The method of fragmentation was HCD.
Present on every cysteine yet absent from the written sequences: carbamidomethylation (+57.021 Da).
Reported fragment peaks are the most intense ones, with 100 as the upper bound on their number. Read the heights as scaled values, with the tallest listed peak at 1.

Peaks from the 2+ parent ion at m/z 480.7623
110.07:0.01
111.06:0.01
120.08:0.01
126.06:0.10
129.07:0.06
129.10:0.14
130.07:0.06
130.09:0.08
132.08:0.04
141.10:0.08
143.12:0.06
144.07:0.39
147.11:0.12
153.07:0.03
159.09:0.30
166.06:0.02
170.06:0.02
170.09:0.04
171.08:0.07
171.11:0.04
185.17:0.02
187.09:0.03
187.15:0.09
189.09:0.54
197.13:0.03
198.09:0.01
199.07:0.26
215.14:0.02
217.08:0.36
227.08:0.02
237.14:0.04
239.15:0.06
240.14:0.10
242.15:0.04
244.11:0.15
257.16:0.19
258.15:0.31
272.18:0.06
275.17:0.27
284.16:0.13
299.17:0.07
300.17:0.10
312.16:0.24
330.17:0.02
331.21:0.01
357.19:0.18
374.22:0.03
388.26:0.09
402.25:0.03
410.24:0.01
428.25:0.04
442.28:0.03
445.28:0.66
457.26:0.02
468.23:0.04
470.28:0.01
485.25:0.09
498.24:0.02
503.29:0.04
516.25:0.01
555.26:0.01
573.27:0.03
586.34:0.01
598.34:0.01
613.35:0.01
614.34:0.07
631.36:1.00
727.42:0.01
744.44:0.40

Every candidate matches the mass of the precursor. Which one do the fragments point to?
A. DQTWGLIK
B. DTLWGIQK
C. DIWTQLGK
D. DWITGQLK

B
Matches among the b and y ions: 1 for A, 10 for B, 3 for C and 5 for D.

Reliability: 99%
Peak identities: 129.10 (y(1)-H2O), 130.09 (y(1)-NH3), 143.12 (int(GI-CO)), 147.11 (y(1)), 159.09 (imm. W), 171.11 (int(GI)), 187.15 (int(TL-CO)), 189.09 (a(2)), 197.13 (int(TL-H2O)), 199.07 (b(2)-H2O), 215.14 (int(TL)), 217.08 (b(2)), 242.15 (int(IQ)), 244.11 (int(WG)), 257.16 (y(2)-H2O), 258.15 (y(2)-NH3), 272.18 (int(LW-CO)), 275.17 (y(2)), 299.17 (int(GIQ)), 300.17 (int(LW)), 312.16 (b(3)-H2O), 330.17 (b(3)), 357.19 (int(LWG)), 388.26 (y(3)), 428.25 (y(4)-NH3), 445.28 (y(4)), 470.28 (int(LWGI)), 485.25 (int(WGIQ)), 498.24 (b(4)-H2O), 516.25 (b(4)), 555.26 (b(5)-H2O), 573.27 (b(5)), 614.34 (y(5)-NH3), 631.36 (y(5)), 727.42 (y(6)-NH3), 744.44 (y(6))